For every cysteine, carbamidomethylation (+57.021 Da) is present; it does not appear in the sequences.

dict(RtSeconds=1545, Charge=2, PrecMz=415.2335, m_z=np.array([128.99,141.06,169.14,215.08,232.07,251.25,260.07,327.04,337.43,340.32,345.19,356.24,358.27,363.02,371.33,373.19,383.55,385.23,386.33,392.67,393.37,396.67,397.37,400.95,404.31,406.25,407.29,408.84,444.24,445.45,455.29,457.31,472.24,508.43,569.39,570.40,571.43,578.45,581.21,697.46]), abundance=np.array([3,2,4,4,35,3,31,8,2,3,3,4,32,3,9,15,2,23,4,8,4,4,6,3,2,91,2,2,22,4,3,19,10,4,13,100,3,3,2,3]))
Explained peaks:
y3: 358.27
y4: 457.31
y5: 570.40
b2: 260.07
b3: 373.19
b4: 472.24
b5: 569.39
y3-H2O: 340.32
a2: 232.07
a3: 345.19
a4: 444.24
p-H2O^2: 406.25
y5+i: 571.43
Sequences that fit: {"CVIVPNK": "confident, 99%"}
Modifications: only the fixed ones; Chemical formula: C36H64N10O10S; Calculated monoisotopic mass: 828.4528 Da; Intensity explained: 76%; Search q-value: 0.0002; Protein match: Putative phosphatase YhcW (yhcW, P54607); Residues: 181-187; Precursor neutral mass: 828.452 Da; Order not fixed by the main ion series: C1-V2, N6-K7

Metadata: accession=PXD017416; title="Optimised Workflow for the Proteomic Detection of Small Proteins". The sample comes from Bacillus subtilis subsp. subtilis str. 168. Sample details: strain: 168 trp+; material: cells; extract: trypsin digest; method: LTQ Orbitrap Elite, CID. Digestion enzyme: trypsin. Fragmentation = CID. Low-resolution MS/MS; allow 0.5 m/z on fragment masses.